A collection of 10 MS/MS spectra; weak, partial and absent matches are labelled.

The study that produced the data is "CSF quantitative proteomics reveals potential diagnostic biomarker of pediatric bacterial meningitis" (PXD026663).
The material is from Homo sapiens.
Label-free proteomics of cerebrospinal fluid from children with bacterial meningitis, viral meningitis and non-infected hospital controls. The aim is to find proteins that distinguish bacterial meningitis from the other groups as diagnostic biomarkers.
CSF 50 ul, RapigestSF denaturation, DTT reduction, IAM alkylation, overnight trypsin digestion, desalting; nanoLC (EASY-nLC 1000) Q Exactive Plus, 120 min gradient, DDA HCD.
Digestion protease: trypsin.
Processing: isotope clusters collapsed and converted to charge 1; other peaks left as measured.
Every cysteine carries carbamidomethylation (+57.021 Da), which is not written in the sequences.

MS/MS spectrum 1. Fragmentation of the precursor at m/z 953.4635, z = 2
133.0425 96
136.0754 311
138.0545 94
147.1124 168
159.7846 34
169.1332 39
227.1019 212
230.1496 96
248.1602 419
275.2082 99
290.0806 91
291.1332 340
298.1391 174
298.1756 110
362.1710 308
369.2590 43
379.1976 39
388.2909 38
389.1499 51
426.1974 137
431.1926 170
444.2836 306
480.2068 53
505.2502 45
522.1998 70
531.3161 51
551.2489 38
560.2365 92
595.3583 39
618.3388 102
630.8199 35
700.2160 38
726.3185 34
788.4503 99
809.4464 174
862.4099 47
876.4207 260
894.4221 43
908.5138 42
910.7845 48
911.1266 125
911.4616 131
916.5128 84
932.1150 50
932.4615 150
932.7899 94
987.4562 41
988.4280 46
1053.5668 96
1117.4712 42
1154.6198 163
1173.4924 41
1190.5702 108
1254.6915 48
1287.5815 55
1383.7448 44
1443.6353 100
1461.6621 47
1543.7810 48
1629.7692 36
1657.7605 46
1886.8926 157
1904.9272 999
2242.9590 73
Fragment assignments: -
Best candidate: unknown

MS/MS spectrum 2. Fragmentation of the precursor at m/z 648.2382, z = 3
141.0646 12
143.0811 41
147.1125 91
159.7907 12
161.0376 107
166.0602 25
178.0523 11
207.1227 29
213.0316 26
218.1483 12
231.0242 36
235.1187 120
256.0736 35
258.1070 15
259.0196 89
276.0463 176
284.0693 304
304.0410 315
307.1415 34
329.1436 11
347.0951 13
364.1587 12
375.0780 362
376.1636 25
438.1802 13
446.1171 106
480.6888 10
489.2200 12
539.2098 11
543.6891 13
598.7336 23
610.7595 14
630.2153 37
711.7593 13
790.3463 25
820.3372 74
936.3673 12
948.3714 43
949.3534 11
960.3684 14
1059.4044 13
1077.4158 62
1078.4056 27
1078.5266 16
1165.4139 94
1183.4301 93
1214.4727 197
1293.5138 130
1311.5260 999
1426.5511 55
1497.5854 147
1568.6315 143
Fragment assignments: -
Best candidate: CCCCREGHSPEDYGR
Probability correct: 60%

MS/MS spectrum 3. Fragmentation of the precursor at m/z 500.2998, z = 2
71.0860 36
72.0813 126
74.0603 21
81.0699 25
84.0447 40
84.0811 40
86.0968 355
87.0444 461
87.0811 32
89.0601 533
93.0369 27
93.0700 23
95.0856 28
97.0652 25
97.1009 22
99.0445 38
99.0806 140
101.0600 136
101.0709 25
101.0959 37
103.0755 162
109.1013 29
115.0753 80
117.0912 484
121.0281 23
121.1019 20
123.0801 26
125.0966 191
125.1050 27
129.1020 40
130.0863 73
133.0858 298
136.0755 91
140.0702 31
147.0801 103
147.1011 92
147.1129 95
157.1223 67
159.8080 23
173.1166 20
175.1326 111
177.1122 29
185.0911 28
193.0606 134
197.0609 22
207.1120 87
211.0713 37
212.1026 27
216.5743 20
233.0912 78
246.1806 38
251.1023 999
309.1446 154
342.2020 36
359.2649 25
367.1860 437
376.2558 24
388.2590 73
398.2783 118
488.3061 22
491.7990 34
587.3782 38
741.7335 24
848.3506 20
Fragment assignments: -
Best candidate: unknown

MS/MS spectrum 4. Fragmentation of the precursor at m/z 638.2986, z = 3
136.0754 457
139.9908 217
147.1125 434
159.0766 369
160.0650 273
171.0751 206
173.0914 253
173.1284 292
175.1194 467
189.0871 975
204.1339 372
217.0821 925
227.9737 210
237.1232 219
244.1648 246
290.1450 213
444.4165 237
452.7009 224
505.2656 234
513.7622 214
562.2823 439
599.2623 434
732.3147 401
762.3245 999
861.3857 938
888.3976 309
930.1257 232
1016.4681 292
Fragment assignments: -
Best candidate: none found

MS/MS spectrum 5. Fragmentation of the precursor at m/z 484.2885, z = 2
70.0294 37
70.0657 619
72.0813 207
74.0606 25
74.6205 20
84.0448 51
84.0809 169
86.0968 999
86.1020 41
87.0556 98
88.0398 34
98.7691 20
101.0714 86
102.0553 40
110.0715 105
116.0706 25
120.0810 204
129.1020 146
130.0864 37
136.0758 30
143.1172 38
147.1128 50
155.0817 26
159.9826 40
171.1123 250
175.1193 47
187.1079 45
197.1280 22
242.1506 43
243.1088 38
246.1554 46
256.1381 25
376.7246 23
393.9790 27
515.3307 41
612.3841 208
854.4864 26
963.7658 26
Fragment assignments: -
Best candidate: unidentified

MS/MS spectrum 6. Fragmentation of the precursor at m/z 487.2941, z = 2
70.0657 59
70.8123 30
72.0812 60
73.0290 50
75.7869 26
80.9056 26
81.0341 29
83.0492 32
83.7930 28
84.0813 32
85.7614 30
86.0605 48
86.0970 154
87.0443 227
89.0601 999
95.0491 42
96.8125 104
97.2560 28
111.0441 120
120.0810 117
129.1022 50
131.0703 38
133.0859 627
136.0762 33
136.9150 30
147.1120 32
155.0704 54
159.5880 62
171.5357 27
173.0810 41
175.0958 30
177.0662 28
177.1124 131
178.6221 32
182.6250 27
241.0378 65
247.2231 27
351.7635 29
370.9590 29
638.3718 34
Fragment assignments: -
Best candidate: unassigned

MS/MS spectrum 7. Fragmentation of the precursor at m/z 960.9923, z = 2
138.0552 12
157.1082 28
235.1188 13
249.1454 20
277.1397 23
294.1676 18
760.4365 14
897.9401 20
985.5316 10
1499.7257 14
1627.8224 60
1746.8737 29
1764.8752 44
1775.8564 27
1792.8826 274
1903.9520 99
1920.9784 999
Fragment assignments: -
Best candidate: no peptide assigned

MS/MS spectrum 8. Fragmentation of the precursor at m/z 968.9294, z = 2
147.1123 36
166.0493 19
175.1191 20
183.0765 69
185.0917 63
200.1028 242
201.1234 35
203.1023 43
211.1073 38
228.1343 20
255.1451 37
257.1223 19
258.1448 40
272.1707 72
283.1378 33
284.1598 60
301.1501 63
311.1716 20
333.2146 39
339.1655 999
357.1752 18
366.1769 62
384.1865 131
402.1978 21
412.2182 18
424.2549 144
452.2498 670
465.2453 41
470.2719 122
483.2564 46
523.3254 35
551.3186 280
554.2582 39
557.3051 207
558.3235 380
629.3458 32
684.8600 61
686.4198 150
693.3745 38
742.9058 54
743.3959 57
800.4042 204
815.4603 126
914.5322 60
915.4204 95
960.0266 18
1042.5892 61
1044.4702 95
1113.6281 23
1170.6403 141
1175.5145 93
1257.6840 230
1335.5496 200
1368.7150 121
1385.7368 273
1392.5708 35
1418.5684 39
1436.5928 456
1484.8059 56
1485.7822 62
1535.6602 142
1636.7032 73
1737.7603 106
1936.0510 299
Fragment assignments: -
Best candidate: unknown

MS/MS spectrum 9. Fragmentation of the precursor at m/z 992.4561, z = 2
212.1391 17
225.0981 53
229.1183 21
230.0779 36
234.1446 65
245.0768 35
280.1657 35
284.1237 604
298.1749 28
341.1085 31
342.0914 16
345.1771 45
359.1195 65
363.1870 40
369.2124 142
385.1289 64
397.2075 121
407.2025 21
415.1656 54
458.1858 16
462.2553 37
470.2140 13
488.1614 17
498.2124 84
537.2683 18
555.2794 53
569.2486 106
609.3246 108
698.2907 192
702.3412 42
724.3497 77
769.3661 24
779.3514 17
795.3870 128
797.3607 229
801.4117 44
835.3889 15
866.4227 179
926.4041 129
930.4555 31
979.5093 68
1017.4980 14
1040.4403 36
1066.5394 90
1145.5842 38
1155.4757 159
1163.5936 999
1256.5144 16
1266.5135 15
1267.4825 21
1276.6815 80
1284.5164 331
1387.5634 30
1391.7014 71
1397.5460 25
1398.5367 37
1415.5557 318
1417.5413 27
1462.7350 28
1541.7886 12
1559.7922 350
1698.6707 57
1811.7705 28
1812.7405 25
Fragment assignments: -
Best candidate: unknown

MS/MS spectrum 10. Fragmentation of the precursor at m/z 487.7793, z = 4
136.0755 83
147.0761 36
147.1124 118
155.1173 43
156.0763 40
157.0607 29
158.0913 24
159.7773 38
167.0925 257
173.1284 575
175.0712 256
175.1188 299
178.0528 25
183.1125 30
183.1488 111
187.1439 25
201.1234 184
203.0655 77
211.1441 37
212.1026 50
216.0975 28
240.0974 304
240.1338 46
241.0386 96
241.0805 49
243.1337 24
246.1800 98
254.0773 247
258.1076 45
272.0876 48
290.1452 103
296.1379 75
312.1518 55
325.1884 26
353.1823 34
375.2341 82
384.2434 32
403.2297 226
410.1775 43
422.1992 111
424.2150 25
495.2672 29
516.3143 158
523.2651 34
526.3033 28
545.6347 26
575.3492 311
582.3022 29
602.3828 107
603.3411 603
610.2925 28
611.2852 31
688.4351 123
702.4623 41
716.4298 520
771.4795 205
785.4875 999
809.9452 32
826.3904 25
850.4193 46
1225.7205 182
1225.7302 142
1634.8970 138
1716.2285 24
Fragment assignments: 603.3411: b11 2+ | 175.1188: y1 | 167.0925: a2 | 403.2297: y3 | 516.3143: y4 | 290.1452: y2 | 158.0913: y1-NH3
Best candidate: HGIVHRALSPHNILLDR
Probability correct: 70%